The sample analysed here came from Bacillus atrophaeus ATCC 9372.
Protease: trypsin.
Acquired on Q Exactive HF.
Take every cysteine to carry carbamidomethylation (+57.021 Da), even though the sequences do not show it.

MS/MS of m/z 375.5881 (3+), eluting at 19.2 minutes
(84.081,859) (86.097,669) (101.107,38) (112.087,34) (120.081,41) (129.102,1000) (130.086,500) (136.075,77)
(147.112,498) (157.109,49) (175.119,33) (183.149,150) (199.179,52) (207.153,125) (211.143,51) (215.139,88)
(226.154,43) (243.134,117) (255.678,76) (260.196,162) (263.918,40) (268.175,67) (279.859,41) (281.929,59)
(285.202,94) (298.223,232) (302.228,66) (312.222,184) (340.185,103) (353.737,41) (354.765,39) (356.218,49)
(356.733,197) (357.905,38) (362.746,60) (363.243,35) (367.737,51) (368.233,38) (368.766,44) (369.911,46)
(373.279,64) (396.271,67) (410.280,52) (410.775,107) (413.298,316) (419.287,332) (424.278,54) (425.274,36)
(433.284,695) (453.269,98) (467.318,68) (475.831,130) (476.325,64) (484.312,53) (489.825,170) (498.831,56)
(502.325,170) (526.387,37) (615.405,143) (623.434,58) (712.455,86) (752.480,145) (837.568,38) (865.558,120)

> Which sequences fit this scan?
RKKPLEIIK
Conf.: secure, 99%

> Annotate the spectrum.
ion	m/z
imm. K-NH3	84.081
imm. L/I	86.097
imm. K	101.107
imm. R-NH3	112.087
y1-H2O	129.102
y1-NH3	130.086
y1	147.112
internal PL-CO	183.149
b3 2+	207.153
internal PL	211.143
internal LE-CO	215.139
internal KP	226.154
internal LE	243.134
b4 2+	255.678
y2	260.196
b2-NH3	268.175
b2	285.202
b5 2+	312.222
internal PLE	340.185
internal LEI	356.218
y6 2+	356.733
b6-H2O 2+	367.737
b6-NH3 2+	368.233
p-NH3 3+	369.911
y3	373.279
b3-NH3	396.271
b3	413.298
b7-H2O 2+	424.278
b7 2+	433.284
internal PLEI	453.269
y4-H2O	484.312
b8 2+	489.825
y4	502.325
y5	615.405
b5	623.434
y6	712.455
b6	752.480
a7	837.568
b7	865.558

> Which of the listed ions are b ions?
b2, b3, b4, b5, b6, b7 and b8.

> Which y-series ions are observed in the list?
y1, y2, y3, y4, y5 and y6.

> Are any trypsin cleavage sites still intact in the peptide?
2 missed, following R1 and K2.